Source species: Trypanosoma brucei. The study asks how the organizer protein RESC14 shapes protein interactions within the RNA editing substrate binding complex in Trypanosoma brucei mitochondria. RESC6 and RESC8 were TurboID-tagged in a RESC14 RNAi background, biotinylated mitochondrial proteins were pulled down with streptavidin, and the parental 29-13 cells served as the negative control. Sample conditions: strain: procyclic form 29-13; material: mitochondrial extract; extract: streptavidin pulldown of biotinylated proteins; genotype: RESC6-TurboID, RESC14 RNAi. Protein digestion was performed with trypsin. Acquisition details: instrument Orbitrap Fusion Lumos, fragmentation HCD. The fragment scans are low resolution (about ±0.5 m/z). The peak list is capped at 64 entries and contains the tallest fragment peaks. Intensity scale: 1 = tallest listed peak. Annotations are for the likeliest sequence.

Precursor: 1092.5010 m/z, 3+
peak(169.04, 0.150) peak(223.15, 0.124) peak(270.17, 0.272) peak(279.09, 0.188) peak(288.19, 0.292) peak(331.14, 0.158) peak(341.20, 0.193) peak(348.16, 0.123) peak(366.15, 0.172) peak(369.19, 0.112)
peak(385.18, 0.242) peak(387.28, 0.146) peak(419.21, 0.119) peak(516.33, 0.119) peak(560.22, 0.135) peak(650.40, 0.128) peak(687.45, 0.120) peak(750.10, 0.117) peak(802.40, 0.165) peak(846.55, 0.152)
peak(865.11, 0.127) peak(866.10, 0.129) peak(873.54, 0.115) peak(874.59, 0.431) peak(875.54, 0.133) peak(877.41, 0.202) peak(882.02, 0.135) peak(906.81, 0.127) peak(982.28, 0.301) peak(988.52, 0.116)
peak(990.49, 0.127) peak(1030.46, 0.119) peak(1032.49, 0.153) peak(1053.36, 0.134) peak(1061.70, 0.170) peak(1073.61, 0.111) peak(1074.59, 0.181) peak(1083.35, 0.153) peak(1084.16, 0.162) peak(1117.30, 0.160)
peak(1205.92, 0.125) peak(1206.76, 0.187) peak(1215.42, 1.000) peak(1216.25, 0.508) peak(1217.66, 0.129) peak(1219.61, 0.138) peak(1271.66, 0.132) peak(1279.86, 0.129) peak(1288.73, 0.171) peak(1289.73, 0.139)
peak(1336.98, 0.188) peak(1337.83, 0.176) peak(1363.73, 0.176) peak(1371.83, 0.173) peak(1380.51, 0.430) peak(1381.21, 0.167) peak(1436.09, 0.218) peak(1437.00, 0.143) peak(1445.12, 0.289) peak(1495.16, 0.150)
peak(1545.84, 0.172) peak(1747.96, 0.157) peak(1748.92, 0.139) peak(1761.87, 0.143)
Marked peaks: 270.17 is b3-H2O+, 288.19 is b3+, 369.19 is b4-H2O+, 387.28 is b4+, 516.33 is b5+, 846.55 is y7+, 866.10 is b16++, 988.52 is y18++, 1032.49 is y9+, 1053.36 is y19++, 1206.76 is b23-H2O++ or y22-H2O++, 1215.42 is b23++ or y22++, 1217.66 is y11+, 1288.73 is y12+, 1289.73 is y12+ M+1, 1371.83 is y25-H2O++, 1380.51 is y25++, 1445.12 is y26++, 1495.16 is y27++, 1545.84 is y14+, 1761.87 is y16+
Peptide: ESAVESNEPVQ[+0.9840]ETITDQEANAGEEGERVEK (prob. 35%); else ESAVESN[+0.9840]EPVQETITDQEANAGEEGERVEK (prob. 25%); else ESAVESNEPVQETITDQEANAGEEGERVEK with an M+1 precursor (prob. 25%); else ESAVESNEPVQETITDQ[+0.9840]EANAGEEGERVEK (prob. 5%)